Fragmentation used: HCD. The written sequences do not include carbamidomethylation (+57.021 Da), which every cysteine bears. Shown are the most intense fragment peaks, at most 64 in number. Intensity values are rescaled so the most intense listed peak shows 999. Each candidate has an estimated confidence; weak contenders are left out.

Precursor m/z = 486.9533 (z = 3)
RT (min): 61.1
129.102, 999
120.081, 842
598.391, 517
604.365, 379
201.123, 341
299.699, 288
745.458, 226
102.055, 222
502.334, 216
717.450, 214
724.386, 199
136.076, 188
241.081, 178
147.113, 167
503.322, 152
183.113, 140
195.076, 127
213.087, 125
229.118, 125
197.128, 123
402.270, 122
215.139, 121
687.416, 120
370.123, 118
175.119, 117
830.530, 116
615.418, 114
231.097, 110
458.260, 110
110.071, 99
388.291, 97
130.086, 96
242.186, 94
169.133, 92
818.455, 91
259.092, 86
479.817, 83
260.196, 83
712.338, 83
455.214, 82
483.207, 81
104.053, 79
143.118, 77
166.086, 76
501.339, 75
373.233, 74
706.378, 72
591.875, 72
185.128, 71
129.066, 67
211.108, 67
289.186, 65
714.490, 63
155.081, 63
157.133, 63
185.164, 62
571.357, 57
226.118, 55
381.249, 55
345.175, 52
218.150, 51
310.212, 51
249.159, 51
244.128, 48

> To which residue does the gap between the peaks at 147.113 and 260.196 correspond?
The match is leucine or isoleucine (L/I): gap 113.083, residue mass 113.084.

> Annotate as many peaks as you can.
m/z 147.113: y1
m/z 260.196: y2
m/z 388.291: y3
m/z 503.322: y4
m/z 604.365: y5
m/z 717.450: y6
m/z 830.530: y7
m/z 479.817: y8^2
m/z 259.092: b2
m/z 129.102: y1-H2O
m/z 130.086: y1-NH3
m/z 242.186: y2-H2O
m/z 591.875: y10-H2O^2
m/z 241.081: b2-H2O
m/z 370.123: b3-H2O
m/z 483.207: b4-H2O
m/z 724.386: b6-H2O
m/z 102.055: a1
m/z 231.097: a2
m/z 345.175: internal TDK
m/z 458.260: internal LTDK

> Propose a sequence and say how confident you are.
* EEEIKILTDKLK (99%)

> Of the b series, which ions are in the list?
b2.

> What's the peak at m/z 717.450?
m/z 717.450 is due to y6, that is, the last 6 residues (LTDKLK), charge 1+.

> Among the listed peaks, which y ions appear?
y1, y2, y3, y4, y5, y6, y7 and y8.